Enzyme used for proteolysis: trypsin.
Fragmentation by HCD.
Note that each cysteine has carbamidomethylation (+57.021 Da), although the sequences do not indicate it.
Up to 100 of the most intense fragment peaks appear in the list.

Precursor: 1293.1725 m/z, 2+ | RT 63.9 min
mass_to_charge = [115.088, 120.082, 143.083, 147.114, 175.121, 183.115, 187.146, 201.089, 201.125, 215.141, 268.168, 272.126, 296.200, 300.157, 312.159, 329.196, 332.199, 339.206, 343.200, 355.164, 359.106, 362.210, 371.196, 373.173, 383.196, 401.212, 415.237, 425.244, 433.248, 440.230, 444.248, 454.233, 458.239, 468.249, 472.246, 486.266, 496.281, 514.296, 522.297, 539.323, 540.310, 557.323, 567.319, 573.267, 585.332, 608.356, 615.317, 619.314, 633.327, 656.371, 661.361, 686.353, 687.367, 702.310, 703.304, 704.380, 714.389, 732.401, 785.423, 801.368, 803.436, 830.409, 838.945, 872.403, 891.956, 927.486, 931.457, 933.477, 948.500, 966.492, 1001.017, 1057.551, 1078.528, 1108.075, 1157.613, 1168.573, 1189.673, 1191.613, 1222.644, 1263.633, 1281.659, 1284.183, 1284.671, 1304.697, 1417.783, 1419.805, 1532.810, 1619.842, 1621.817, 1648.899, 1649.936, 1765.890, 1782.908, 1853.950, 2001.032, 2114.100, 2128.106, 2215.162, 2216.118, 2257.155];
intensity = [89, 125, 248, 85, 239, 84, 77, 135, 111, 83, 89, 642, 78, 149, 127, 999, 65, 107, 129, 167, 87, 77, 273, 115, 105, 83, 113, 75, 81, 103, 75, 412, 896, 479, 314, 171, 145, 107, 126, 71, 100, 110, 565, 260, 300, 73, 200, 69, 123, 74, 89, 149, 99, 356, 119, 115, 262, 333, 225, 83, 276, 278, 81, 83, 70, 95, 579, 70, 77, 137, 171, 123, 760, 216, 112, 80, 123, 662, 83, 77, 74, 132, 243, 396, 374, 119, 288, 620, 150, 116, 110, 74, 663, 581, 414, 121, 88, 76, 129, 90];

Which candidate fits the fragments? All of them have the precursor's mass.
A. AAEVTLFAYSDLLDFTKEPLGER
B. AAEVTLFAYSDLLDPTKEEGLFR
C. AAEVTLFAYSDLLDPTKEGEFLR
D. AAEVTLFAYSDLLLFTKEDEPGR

D. Count the b and y ions that match: 27 for A, 27 for B, 27 for C and 36 for D.

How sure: confident
Interpreted peaks: 329.196 -> y3+, 458.239 -> y4+, 1078.528 -> y9+, 1782.908 -> y15+, 1191.613 -> y10+, 272.126 -> b3+, 1619.842 -> y14+, 1853.950 -> y16+, 931.457 -> y8+, 567.319 -> b6-H2O+, 2001.032 -> y17+, 454.233 -> b5-H2O+, 1304.697 -> y11+, 1417.783 -> y12+, 702.310 -> y6+, 732.401 -> b7+, 472.246 -> b5+, 585.332 -> b6+, 1532.810 -> y13+, 830.409 -> y7+, 803.436 -> b8+, 371.196 -> b4+, 714.389 -> b7-H2O+, 573.267 -> y5+, 143.083 -> b2+, 1284.671 -> p-NH3++, 175.121 -> y1+, 785.423 -> b8-H2O+, 1108.075 -> y19++, 1001.017 -> y17++, 355.164 -> internal-KED-H2O, 300.157 -> internal-AEV, 966.492 -> b9+, 201.089 -> internal-AE, 1284.183 -> p-H2O++, 343.200 -> a4+, 120.082 -> immonium F, 1057.551 -> y18++, 2114.100 -> y18+, 373.173 -> internal-KED, 1157.613 -> y20++, 201.125 -> internal-VT, 440.230 -> y4-H2O+, 927.486 -> y16++, 2257.155 -> b20+, 115.088 -> a2+, 2128.106 -> b19+, 183.115 -> internal-VT-H2O, 215.141 -> internal-TL, 433.248 -> internal-TLFA, 1168.573 -> b11+, 948.500 -> b9-H2O+, 362.210 -> internal-TLF, 187.146 -> internal-TL-CO, 1263.633 -> b12-H2O+, 2215.162 -> y19+, 444.248 -> a5+, 1765.890 -> y15-NH3+, 1281.659 -> b12+, 891.956 -> y15++, 332.199 -> internal-LFA